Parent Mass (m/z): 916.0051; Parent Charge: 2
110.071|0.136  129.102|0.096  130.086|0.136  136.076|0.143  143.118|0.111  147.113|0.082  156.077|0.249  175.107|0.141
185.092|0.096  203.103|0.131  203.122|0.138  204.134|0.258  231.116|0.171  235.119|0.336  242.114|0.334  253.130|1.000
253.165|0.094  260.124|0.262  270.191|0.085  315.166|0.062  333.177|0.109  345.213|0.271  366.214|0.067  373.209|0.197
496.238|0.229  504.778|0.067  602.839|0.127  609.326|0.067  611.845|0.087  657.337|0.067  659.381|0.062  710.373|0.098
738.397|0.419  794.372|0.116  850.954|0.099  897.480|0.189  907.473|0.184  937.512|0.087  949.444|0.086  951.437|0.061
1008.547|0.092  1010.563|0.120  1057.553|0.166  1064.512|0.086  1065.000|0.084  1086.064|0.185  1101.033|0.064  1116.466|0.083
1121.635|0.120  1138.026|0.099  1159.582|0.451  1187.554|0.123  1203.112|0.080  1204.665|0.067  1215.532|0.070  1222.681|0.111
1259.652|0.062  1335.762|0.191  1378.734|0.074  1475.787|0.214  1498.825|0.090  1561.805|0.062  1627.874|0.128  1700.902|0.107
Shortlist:
1. LRPEEALQALTIYEGK, 99%
Elemental formula: C82H135N21O26 | Explained intensity: 31% | Cleavages seen: 9 of 15 | Source protein: Cytoplasmic dynein 1 heavy chain 1 (Dync1h1, Q9JHU4) | Organism: Mus musculus | Peptide ends: one end was not made by the enzyme | Residues whose order the peaks leave open: L1-R2, P3-Q8
Ions assigned: 129.102 y1-H2O | 130.086 y1-NH3 | 136.076 immonium Y | 147.113 y1 | 204.134 y2 | 253.165 b2-NH3 | 270.191 b2 | 315.166 y3-H2O | 333.177 y3 | 496.238 y4 | 504.778 b9 2+ | 602.839 b11-H2O 2+ | 609.326 y5 | 611.845 b11 2+ | 659.381 b12-H2O 2+ | 710.373 y6 | 850.954 y15-NH3 2+ | 937.512 b8 | 1008.547 b9 | 1121.635 b10 | 1204.665 b11-H2O | 1222.681 b11 | 1335.762 b12 | 1498.825 b13 | 1561.805 y14 | 1627.874 b14 | 1700.902 y15-NH3

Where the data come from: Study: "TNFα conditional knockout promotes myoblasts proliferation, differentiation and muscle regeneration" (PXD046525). The sample was taken from Mus musculus. Conditions of this sample: material: primary myoblasts; genotype: floxed control (Tnf flox); time: 2 days differentiation; extract: nuclear protein fraction. Proteins were proteolysed with trypsin. The instrument was Orbitrap Exploris 480, and the fragmentation method was HCD.